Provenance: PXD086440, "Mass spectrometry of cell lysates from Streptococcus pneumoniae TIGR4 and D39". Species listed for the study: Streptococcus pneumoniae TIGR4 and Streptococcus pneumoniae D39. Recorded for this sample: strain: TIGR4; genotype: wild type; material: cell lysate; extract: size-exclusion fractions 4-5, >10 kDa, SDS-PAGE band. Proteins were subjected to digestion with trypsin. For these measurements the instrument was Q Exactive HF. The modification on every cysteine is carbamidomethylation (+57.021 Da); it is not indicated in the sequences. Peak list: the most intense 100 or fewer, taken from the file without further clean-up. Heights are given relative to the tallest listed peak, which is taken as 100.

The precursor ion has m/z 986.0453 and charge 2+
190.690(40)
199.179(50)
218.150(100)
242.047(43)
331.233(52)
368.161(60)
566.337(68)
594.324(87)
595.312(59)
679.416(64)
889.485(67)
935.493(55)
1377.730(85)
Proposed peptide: ILTEHLDLFTNLTEIAK - 45%; ILTEHLDLFTNLTELAK - 45%
Mass alone cannot separate the I and L versions.
Assigned peaks, taking the likeliest candidate: [(199.179, "a(2)"), (218.150, "y(2)"), (331.233, "y(3)"), (594.324, "b(5)"), (889.485, "y(8)")]